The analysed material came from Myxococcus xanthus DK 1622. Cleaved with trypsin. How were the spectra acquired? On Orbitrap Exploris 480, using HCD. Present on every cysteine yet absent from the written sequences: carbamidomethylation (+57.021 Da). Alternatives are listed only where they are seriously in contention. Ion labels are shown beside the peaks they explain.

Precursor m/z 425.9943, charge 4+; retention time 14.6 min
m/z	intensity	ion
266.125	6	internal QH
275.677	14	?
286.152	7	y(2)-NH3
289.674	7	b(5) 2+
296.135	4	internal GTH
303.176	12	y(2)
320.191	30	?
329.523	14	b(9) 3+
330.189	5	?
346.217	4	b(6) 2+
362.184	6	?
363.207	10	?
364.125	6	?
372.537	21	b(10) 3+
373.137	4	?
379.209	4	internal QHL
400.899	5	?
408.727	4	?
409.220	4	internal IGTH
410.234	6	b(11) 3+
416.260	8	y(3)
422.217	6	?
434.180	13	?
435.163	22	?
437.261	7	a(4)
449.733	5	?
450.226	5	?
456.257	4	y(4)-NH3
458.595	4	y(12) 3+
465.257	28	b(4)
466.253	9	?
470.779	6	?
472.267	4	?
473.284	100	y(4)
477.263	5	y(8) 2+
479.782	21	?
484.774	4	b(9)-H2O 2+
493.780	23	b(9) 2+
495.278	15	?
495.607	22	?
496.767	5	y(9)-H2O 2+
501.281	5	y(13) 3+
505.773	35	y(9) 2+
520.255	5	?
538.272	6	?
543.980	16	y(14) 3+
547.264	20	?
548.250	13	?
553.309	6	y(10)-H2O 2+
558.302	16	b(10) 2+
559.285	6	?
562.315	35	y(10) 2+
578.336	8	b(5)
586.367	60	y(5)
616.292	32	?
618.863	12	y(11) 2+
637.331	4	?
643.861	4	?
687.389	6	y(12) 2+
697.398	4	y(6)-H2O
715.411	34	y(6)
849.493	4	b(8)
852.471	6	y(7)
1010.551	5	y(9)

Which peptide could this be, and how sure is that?
AKQHLIGTHEIGLQR (99%)